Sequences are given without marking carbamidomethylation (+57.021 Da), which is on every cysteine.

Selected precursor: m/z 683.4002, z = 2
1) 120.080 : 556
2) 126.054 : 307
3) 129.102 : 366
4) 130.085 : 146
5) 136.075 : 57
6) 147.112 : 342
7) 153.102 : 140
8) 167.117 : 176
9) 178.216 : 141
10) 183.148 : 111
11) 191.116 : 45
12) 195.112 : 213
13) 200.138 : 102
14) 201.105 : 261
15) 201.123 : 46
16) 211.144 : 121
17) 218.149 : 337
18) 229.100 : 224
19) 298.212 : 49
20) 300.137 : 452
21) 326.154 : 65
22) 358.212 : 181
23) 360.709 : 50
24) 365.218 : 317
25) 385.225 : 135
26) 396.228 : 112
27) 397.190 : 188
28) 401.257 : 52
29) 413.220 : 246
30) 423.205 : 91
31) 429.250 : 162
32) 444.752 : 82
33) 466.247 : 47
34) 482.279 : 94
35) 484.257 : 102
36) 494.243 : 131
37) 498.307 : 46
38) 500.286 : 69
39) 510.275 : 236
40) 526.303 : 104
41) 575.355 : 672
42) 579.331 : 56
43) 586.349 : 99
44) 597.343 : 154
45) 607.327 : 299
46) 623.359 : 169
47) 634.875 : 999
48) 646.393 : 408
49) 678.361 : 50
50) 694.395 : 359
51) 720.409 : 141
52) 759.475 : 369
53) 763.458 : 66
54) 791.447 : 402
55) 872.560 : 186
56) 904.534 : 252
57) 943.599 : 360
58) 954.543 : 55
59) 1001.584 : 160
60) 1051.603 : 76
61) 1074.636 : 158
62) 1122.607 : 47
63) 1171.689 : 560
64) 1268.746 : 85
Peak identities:
120.080	imm. F
129.102	y1-H2O
130.085	y1-NH3
147.112	y1
167.117	a2
183.148	int PL-CO
195.112	b2
200.138	y2-H2O
201.105	int PM-CO
201.123	y2-NH3
211.144	int PL
218.149	y2
229.100	int PM
298.212	int AII
300.137	int PMA
326.154	int PPM
358.212	int PLF
365.218	y3
397.190	int PPMA
413.220	int PMAI
423.205	b4
429.250	int MAII
466.247	a5
494.243	b5
510.275	int PPMAI
526.303	int PMAII
575.355	y5
579.331	a6
586.349	y11(2+)
597.343	int PMAIIA
607.327	b6
623.359	int PPMAII
634.875	y12(2+)
646.393	y6
720.409	b7
759.475	y7
763.458	a8
791.447	b8
872.560	y8
943.599	y9
1001.584	b10
1074.636	y10
1171.689	y11
1268.746	y12
Candidate: PPPMAIIAPLFAK
Match confidence: near certain, 99%
Mods: none
Molecular formula: C67H108N14O14S
Calculated mass: 1364.7890 Da
Explained intensity: 82%
Species: Homo sapiens
Peptide ends: one end was not made by the enzyme

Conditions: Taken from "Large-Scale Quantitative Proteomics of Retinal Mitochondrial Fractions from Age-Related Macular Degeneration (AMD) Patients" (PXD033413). The sample analysed here came from Homo sapiens. Recorded for this sample: material: retinal pigment epithelium, organelle-enriched fraction; clinical group: early AMD (Minnesota Grading System stage 2). Protease: trypsin. Run on Orbitrap Fusion Lumos.